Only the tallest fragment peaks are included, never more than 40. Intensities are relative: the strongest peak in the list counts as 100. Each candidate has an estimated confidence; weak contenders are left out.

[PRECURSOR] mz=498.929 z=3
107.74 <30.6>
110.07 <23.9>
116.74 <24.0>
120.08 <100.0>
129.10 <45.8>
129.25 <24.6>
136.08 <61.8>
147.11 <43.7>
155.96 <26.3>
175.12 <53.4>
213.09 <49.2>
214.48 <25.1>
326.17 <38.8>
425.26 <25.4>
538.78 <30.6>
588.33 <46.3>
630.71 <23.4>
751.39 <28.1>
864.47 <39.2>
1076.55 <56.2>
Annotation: immonium H (110.07) | immonium F (120.08) | immonium Y (136.08) | y1 (175.12) | internal PD (213.09) | internal PDL (326.17) | y3 (425.26) | y8++ (538.78) | y4 (588.33) | y5 (751.39) | y6 (864.47) | y8 (1076.55)
Candidates: {"LGFTPDLYYLHR": "99%"}
Modified residues: none
Chemical formula: C72H103N17O18
Calculated mass: 1493.7667 Da
Explained intensity: 69%
Cleavages seen: 6 of 11
Protein: NADP-dependent oxidoreductase domain-containing protein (ASPBRDRAFT_307817, A0A1L9UA97)
Location: 111-122
Organism: Aspergillus brasiliensis
Measured neutral mass: 1493.765 Da

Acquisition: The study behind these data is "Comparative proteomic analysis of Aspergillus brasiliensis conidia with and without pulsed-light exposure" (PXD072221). Sample origin: Aspergillus brasiliensis CBS 101740. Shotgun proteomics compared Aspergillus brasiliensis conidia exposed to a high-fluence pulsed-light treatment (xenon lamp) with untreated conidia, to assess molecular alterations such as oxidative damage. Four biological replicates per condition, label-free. Sample details: strain: CBS 101740; material: conidia; treatment: pulsed light; dose: 1.24 J/cm2. The peptides result from digestion with trypsin. The spectra were recorded on Q Exactive HF.